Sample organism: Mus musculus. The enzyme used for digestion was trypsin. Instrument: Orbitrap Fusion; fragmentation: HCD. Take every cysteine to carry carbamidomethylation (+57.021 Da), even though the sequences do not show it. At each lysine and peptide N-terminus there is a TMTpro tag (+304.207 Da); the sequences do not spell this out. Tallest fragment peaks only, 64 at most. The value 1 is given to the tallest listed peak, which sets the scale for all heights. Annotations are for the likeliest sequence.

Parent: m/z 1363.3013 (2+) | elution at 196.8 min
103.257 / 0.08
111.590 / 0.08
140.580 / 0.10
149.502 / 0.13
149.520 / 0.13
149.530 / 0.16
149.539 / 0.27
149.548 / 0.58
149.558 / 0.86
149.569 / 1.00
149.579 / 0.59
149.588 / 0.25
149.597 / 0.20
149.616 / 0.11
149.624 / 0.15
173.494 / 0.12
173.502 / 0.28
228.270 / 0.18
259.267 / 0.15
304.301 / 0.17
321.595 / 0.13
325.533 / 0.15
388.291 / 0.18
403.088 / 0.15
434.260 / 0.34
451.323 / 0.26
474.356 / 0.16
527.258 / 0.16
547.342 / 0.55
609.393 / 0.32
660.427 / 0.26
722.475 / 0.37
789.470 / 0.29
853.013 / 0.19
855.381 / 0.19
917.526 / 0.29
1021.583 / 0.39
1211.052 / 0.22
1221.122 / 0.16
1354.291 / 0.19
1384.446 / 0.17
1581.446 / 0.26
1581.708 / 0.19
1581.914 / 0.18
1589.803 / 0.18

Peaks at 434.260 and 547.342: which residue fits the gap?
Between the peaks lies a gap of 113.082, matching leucine or isoleucine (L/I), for which the residue mass is 113.084.

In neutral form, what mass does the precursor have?
Evaluating 2 × (m/z − 1.00728) gives 2724.588 Da.

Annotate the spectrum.
451.323 y1, 609.393 y3, 722.475 y4, 1021.583 y7, 434.260 b1, 547.342 b2, 660.427 b3, 789.470 b4, 917.526 b5, 853.013 b9(2+), 1354.291 prec-H2O(2+)

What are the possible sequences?
ELIEQLQNKPSDLGTK
Certainty: 0.99
Other candidates: nothing close

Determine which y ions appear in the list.
y1, y3, y4 and y7.